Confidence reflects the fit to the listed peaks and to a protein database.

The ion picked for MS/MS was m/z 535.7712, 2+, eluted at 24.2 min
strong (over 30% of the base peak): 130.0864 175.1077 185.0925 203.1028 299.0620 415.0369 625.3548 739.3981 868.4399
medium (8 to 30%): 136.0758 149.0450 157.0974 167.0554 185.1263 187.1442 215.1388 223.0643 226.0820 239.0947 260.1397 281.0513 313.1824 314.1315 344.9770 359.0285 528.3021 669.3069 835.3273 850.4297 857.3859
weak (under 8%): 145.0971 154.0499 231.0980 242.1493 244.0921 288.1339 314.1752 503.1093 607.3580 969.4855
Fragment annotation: {"185.1263": "y1 +R(+10)", "528.3021": "y4 +TLE", "625.3548": "y5 +P", "313.1824": "y5++", "739.3981": "y6 +N", "868.4399": "y7 +E", "969.4855": "y8 +T", "203.1028": "b2 +TT", "850.4297": "y7-H2O", "185.0925": "b2-H2O", "314.1315": "b3-H2O", "175.1077": "a2", "187.1442": "int. TL-CO", "215.1388": "int. TL", "226.0820": "int. EN-H2O", "231.0980": "int. TE", "244.0921": "int. EN"}
Interpretation: TTENPTLER(+10)
Confidence: 99%
Next best: none
Monoisotopic mass: 1069.5279 Da; Precursor error: -0.1 ppm; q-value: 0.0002; Organism: Homo sapiens; Measured neutral mass: 1069.528 Da

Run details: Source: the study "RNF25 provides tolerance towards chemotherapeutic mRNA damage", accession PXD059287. Sample: Homo sapiens. The sample: strain: HAP1; material: cells; dose: 5 µM; time: 4 hours; extract: diGly (ubiquitin remnant) peptide enrichment. The digestion used trypsin. Instrument: Q Exactive Plus (fragmentation by HCD).